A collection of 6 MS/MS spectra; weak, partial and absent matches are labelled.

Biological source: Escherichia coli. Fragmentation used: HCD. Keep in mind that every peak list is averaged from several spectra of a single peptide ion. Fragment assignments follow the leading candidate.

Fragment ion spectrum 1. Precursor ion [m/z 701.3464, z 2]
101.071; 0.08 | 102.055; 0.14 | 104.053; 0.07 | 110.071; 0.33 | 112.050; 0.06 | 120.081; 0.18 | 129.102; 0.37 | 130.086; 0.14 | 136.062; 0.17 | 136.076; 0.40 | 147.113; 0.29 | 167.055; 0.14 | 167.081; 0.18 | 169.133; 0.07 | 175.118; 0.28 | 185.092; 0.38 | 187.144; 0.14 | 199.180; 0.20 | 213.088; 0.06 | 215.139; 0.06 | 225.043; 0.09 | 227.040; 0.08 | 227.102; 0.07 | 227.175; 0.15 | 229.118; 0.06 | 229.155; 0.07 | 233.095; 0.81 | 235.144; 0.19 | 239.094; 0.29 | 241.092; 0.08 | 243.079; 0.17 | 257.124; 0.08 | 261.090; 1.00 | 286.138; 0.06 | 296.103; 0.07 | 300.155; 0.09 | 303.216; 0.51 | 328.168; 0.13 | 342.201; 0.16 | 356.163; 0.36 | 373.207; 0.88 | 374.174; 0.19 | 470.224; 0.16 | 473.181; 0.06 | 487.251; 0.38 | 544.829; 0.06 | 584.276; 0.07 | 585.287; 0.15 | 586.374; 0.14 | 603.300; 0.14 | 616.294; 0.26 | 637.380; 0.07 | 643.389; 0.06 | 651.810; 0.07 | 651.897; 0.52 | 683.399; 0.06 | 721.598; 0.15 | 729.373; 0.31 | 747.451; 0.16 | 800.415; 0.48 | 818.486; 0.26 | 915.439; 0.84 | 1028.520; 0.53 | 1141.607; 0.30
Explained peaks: 101.071 = Imm-Q, 187.144 = a2, 215.139 = b2, 470.224 = b5-NH3, 487.251 = b5, 616.294 = y6, 729.373 = y7, 800.415 = y8, 915.439 = y9
Top hit: TISGQDALPNISDA
Chance of being right: 0.90
Elemental formula: C58H96N16O24
Matched intensity: 19%

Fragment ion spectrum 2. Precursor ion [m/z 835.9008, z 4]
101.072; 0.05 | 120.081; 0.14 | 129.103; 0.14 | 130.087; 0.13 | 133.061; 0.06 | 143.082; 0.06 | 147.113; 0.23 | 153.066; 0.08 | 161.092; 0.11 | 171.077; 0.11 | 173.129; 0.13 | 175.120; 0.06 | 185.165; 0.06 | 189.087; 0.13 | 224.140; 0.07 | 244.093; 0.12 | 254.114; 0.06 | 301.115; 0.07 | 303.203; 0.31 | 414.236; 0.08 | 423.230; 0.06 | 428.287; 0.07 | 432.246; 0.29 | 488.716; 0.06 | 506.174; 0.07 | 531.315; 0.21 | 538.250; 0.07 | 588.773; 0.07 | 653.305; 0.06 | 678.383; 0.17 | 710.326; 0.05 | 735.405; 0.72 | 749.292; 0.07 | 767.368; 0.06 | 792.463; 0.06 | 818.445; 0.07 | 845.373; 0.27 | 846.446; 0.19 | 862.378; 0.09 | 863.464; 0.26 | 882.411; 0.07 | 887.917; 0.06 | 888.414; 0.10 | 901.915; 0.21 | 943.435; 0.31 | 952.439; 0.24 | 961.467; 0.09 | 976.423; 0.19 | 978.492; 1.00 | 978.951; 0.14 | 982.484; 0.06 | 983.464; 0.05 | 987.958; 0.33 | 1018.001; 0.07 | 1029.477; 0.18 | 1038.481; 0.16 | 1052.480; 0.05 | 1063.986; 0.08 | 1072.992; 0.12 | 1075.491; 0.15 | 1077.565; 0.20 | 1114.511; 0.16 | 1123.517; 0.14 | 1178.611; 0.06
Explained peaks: 101.072 = Imm-Q, 120.081 = Imm-F, 129.103 = y1-H2O, 130.087 = y1-NH3, 147.113 = y1, 161.092 = a2, 171.077 = b2-H2O, 189.087 = b2, 244.093 = internal DQ, 301.115 = internal DQG, 303.203 = y3, 414.236 = y4-H2O, 423.230 = y8-H2O²⁺, 432.246 = y4, 488.716 = b9²⁺, 506.174 = b5, 531.315 = y5, 538.250 = b10²⁺, 588.773 = b11²⁺, 653.305 = b12-H2O²⁺, 678.383 = y6, 710.326 = b14-H2O²⁺, 735.405 = y7, 749.292 = b7, 845.373 = b16²⁺, 862.378 = b8, 863.464 = y8, 888.414 = b26³⁺, 901.915 = b17²⁺, 943.435 = b18-H2O²⁺, 952.439 = b18²⁺, 961.467 = y9-NH3, 976.423 = b9, 978.492 = y9, 978.951 = b19-H2O²⁺, 987.958 = b19²⁺, 1029.477 = b20-H2O²⁺, 1038.481 = b20²⁺, 1072.992 = b21-H2O²⁺, 1075.491 = b10, 1077.565 = y10, 1123.517 = b22-H2O²⁺, 1178.611 = y11
Top hit: TSDSDKDLNVTFGGHDITATSTVDQGFVEGVK
Chance of being right: 0.99
Elemental formula: C142H222N38O55
Matched intensity: 83%

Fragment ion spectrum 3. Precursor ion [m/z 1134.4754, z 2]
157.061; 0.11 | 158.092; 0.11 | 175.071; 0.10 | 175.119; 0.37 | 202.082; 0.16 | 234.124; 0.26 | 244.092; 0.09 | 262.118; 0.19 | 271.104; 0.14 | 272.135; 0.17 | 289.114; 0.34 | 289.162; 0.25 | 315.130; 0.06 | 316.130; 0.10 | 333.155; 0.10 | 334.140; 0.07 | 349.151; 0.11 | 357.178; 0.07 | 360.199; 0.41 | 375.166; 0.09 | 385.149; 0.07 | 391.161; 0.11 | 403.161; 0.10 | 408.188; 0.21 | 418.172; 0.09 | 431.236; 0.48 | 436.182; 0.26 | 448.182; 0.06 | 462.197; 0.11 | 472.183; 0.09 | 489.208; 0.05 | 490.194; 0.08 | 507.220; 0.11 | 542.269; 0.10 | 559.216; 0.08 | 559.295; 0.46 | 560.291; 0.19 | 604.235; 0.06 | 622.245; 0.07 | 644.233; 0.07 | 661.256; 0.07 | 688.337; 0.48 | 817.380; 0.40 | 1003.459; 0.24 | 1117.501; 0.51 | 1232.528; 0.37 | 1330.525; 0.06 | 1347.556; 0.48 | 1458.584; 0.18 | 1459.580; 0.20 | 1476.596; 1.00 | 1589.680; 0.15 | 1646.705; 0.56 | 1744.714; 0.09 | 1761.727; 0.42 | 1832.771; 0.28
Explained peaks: 157.061 = b2-H2O, 158.092 = y1-NH3, 175.071 = b2, 175.119 = y1, 202.082 = internal SN, 234.124 = internal NF-CO, 244.092 = internal ADG, 262.118 = internal NF, 271.104 = b3-H2O, 272.135 = y2-NH3, 289.114 = b3, 289.162 = y2, 316.130 = internal WE, 333.155 = internal NFA, 334.140 = internal FAD, 349.151 = internal SNF, 357.178 = internal ADGI, 360.199 = y3, 391.161 = internal FADG, 408.188 = a4, 418.172 = b4-H2O, 431.236 = y4, 436.182 = b4, 448.182 = internal NFAD, 489.208 = b5-H2O, 490.194 = b5-NH3, 507.220 = b5, 542.269 = y5-NH3, 559.216 = internal NWEE, 559.295 = y5, 560.291 = y5 isotope, 604.235 = b6-H2O, 622.245 = b6, 661.256 = b7-H2O, 688.337 = y6, 817.380 = y7, 1003.459 = y8, 1117.501 = y9, 1232.528 = y10, 1330.525 = y11-NH3, 1347.556 = y11, 1458.584 = y12-H2O, 1459.580 = y12-NH3, 1476.596 = y12, 1589.680 = y13, 1646.705 = y14, 1744.714 = y15-NH3, 1761.727 = y15, 1832.771 = y16
Top hit: SSNFADGIEDDNWEEQAANR
Chance of being right: 0.99
Elemental formula: C93H134N28O39
Matched intensity: 95%

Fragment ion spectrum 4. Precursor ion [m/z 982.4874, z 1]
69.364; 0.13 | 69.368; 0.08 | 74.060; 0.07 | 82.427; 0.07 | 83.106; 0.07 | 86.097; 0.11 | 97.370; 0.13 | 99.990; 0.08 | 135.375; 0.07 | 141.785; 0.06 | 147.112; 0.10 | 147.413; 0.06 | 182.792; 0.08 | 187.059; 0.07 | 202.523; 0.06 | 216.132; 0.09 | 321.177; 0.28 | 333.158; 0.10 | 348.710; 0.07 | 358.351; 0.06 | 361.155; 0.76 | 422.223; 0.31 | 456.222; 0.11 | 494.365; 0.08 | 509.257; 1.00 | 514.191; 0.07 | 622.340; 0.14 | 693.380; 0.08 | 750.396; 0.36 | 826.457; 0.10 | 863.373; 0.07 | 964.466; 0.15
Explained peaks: 74.060 = a1, 86.097 = Imm-L/I, 147.112 = y1, 216.132 = y2-H2O, 321.177 = y3, 333.158 = a4, 361.155 = b4, 422.223 = y4, 456.222 = b5-H2O, 509.257 = y5, 622.340 = y6, 693.380 = y7, 750.396 = y8, 964.466 = parent-H2O
Top hit: TMGAISTSSK
Chance of being right: 0.99
Elemental formula: C39H71N11O16S
Matched intensity: 72%

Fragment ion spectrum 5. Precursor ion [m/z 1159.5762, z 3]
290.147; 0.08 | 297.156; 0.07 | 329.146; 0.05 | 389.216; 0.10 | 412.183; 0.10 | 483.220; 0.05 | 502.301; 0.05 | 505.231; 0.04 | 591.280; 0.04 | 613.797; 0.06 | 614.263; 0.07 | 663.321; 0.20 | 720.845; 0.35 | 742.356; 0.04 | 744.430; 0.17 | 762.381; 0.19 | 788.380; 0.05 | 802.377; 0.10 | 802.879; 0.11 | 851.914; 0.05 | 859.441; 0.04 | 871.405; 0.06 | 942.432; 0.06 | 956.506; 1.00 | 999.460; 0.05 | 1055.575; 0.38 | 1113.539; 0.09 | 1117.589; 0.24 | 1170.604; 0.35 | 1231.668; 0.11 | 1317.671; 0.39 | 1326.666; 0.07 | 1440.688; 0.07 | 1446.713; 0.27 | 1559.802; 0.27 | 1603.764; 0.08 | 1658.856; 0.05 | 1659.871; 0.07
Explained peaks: 290.147 = y2, 297.156 = internal PQA, 389.216 = y3, 412.183 = internal PQAD, 483.220 = internal PQADA, 502.301 = y4, 505.231 = internal LEFD, 614.263 = internal PQADAM, 744.430 = y6, 762.381 = b15-NH3²⁺, 1055.575 = y9, 1170.604 = y10, 1317.671 = y11, 1326.666 = b13, 1446.713 = y12, 1559.802 = y13, 1658.856 = y14, 1659.871 = y14 isotope
Top hit: TIPQADAMKEAGIN[Deamidated]VDYVLEFDVPDELIVDR
Chance of being right: 0.90
Elemental formula: C154H242N36O53S
Matched intensity: 49%

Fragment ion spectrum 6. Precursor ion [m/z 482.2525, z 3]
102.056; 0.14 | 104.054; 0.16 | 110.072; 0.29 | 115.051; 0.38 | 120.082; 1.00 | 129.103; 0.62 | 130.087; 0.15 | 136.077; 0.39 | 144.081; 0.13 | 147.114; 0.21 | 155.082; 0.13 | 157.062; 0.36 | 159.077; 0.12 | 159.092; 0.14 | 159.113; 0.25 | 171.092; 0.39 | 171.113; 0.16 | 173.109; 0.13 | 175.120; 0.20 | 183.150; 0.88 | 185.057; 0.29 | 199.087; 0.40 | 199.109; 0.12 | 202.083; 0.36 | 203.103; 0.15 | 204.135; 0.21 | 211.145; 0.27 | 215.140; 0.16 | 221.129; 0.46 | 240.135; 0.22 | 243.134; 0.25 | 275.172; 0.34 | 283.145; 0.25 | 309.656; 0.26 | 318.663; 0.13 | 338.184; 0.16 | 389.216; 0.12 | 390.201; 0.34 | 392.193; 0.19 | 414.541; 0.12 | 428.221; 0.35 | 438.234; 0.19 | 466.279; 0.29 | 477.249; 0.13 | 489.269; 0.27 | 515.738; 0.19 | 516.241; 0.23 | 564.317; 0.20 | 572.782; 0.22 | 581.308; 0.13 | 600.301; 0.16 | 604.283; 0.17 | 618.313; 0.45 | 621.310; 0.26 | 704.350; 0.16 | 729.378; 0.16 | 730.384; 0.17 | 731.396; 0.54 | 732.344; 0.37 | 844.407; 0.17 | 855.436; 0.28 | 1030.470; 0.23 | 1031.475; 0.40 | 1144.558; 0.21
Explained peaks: 102.056 = Imm-E, 120.082 = Imm-F, 129.103 = y1-H2O, 130.087 = y1-NH3, 147.114 = y1, 221.129 = a2, 428.221 = y8²⁺, 855.436 = y8
Top hit: TFELVPGDGEPRK
Chance of being right: 0.60